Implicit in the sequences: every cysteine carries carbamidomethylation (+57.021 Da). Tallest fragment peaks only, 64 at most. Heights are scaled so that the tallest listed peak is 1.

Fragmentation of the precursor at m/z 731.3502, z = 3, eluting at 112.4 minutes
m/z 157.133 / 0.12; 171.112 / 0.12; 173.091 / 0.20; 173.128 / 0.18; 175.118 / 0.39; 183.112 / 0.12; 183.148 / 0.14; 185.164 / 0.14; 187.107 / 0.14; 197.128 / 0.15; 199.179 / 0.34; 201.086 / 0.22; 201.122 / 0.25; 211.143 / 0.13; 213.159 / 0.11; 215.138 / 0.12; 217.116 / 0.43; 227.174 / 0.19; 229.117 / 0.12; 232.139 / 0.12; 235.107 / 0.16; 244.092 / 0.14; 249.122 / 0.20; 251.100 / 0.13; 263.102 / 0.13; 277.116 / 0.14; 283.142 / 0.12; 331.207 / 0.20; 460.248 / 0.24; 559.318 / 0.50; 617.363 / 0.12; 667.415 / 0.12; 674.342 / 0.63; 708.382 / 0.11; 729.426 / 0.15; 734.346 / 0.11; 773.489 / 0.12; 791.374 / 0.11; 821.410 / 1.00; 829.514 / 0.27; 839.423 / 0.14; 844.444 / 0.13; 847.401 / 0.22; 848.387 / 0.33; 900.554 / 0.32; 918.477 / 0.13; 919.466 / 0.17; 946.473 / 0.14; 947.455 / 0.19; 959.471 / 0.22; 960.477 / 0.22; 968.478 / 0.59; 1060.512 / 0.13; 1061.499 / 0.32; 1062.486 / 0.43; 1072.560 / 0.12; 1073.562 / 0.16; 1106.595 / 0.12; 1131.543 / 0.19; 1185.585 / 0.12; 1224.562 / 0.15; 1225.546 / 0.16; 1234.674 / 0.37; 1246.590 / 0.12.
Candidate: AREQ(+0.98)TFGGVNYFFDVEVGR (90%)
Modified residues: deamidation on Q4 | Molecular formula: C99H142N26O31 | Precursor mass error: -2.1 ppm | Cleavages seen: 13 of 18 | Source protein: Cystatin-S (CST4, P01036) | Location: 73-91 | Measured neutral mass: 2191.029 Da | Residues the ladder does not order: A1-F6
Peak assignments:
175.118,y1
232.139,y2
235.107,b4-NH3++
331.207,y3
460.248,y4
559.318,y5
674.342,y6
734.346,b6
791.374,b7
821.410,y7
848.387,b8
947.455,b9
968.478,y8
1061.499,b10
1131.543,y9
1224.562,b11

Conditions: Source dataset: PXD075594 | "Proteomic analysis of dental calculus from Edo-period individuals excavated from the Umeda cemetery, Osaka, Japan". The sample under study is from Homo sapiens. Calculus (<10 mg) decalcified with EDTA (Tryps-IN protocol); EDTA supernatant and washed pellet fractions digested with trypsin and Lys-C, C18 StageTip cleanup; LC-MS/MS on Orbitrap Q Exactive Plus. Experimental condition: material: dental calculus (archaeological). enzyme=trypsin. Fragment spectra were generated by HCD and measured on Q Exactive Plus.